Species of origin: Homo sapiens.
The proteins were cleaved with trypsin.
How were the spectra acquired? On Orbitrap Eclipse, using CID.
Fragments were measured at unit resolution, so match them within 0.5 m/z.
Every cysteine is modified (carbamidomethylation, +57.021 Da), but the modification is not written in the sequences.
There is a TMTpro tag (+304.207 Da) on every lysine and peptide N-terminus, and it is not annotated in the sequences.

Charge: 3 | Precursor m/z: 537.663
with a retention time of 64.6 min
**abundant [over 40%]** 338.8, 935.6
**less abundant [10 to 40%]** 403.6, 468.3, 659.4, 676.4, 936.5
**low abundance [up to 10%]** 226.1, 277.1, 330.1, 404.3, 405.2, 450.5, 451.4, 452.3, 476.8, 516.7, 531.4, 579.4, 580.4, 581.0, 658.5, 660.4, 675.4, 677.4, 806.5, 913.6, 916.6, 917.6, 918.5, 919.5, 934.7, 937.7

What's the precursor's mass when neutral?
Applying (m/z − 1.00728) × 3 yields 1609.967 Da.

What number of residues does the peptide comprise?
Residue count: 8.

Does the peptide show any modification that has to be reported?
None to report.

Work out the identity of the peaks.
mz,ion
451.4,y(1)
579.4,y(2)
676.4,y(3)
338.8,y(3)²⁺
476.8,y(5)²⁺
531.4,b(2)
659.4,b(3)
806.5,b(4)
935.6,b(5)
468.3,b(5)²⁺
403.6,y(4)²⁺ or b(4)²⁺
452.3,y(1)+i
660.4,b(3)+i
677.4,y(3)+i
936.5,b(5)+i

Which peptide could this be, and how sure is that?
LIQFEPQK [0.99]

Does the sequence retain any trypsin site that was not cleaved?
It has none.

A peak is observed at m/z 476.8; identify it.
That peak, m/z 476.8, is y(5)²⁺: the last 5 residues (FEPQK), charge 2+.

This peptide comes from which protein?
Recoverin (RCVRN, P35243), residues 185 to 192.